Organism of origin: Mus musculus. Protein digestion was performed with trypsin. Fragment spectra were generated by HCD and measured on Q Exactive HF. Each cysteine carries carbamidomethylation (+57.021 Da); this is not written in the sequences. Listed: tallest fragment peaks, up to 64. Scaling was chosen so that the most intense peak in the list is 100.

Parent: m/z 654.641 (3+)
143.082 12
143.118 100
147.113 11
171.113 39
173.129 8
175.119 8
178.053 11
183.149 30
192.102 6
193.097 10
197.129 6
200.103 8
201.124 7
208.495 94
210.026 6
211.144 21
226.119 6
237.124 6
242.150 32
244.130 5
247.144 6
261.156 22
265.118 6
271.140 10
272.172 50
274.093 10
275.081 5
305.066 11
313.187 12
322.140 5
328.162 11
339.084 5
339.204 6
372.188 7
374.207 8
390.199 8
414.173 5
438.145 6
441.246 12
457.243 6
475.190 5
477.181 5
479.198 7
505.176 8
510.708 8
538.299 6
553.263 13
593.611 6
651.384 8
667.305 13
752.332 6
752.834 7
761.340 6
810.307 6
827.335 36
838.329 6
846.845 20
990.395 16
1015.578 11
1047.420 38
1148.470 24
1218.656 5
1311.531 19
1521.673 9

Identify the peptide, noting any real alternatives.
{"GIAAQPLYTGYCNYENK": "99%"}

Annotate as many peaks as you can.
143.118 [a2]; 171.113 [b2]; 1047.420 [y8]; 827.335 [y6]; 242.150 [b3]; 183.149 [PL-CO internal]; 1148.470 [y9]; 261.156 [y2]; 211.144 [PL internal]; 1311.531 [y10]; 990.395 [y7]; 553.263 [y4]; 667.305 [y5]; 143.082 [AA internal]; 313.187 [b4]; 441.246 [b5]; 147.113 [y1]; 271.140 [AAQ internal]; 1521.673 [y12]; 200.103 [AQ internal]; 374.207 [PLY internal]; 651.384 [b7]; 390.199 [y3]; 372.188 [y3-H2O]; 752.834 [y12-H2O^2+ 13C]; 810.307 [y6-NH3]; 761.340 [y12^2+]; 538.299 [b6]; 226.119 [QP internal]; 752.332 [y12-H2O^2+]; 265.118 [YT internal]; 438.145 [YCN internal]; 237.124 [YT-CO internal]; 339.204 [QPL internal]; 244.130 [y2-NH3]; 322.140 [YTG internal]; 275.081 [CN internal]; 414.173 [y6^2+]

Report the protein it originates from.
Beta-hexosaminidase subunit beta (Hexb, P20060), residues 519 to 535.

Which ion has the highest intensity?
The ion observed at m/z 143.118 is a2. It represents the first 2 residues (GI), charge 1+, minus CO.

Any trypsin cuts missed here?
Count: 0.

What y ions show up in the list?
y1, y2, y3, y4, y5, y6, y7, y8, y9, y10 and y12.